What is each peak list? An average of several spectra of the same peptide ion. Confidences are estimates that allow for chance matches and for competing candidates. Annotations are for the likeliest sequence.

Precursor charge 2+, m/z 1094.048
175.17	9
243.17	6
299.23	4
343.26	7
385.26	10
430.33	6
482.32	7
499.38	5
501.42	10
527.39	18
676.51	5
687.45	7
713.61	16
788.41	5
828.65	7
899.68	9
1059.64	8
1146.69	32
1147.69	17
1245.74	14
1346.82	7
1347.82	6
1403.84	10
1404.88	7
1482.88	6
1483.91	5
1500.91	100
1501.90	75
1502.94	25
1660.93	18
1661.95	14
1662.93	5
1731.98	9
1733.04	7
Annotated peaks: 175.17 [y1]; 430.33 [y4]; 501.42 [y5]; 713.61 [y7]; 828.65 [y8]; 899.68 [y9]; 1059.64 [y10]; 1146.69 [y11]; 1245.74 [y12]; 1346.82 [y13]; 1403.84 [y14]; 1500.91 [y15]; 1660.93 [y16]; 1731.98 [y17]; 385.26 [b4]; 527.39 [b6]; 687.45 [b7]; 299.23 [y3-H2O]; 1482.88 [y15-H2O]; 499.38 [a6]; 1147.69 [y11 isotope]; 1347.82 [y13 isotope]; 1404.88 [y14 isotope]; 1501.90 [y15 isotope]; 1661.95 [y16 isotope]; 1733.04 [y17 isotope]
Likeliest peptide: AALEAAC(cam)PGTVSC(cam)ADIVALAAR, 99%
Modified residues: carbamidomethylation on C7 and carbamidomethylation on C13
Formula: C91H155N27O31S2
Matched intensity: 87%

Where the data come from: The biological source of the sample is Zea mays. These are HCD spectra. MS2 resolution: low (0.5 m/z tolerance).